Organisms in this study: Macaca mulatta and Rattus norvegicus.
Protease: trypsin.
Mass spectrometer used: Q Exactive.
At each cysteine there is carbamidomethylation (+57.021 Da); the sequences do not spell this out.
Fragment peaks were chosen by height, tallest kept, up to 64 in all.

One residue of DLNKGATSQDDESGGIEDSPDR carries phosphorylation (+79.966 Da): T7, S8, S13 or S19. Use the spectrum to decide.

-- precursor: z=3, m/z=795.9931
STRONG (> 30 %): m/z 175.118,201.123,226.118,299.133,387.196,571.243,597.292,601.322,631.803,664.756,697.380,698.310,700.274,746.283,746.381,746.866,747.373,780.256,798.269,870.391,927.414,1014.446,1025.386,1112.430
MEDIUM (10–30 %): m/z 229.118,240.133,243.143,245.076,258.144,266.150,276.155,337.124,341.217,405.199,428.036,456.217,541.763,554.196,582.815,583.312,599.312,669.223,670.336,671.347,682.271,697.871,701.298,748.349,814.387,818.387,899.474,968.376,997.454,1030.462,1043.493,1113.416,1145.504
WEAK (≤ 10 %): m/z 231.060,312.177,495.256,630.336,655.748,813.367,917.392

Assigned site S19: DLNKGATSQDDESGGIEDS[Phospho]PDR. The observation of y6 at 798.269, y8 at 968.376 and y9 at 1025.386 is consistent with S19 and inconsistent with S13. For y6 at 798.269, y9 at 1025.386 and y10 at 1112.430, S19 gives a match and placement on S8 gives none. Ion evidence (y6 at 798.269, y9 at 1025.386 and y10 at 1112.430) fits S19, not T7.

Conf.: 0.99
Annotation:
- 201.12: a2
- 387.20: y3
- 927.41: y9-H3PO4
- 780.26: y6-H2O
- 571.24: y5-H3PO4
- 1014.45: y10-H3PO4
- 1025.39: y9
- 1112.43: y10
- 175.12: y1
- 870.39: y8-H3PO4
- 798.27: y6
- 229.12: b2
- 968.38: y8
- 1145.50: b11
- 456.22: y4-H3PO4
- 599.31: b6
- 669.22: y5
- 554.20: y4
- 701.30: b14-NH3(2+)
- 1030.46: b10
- 813.37: y7-H3PO4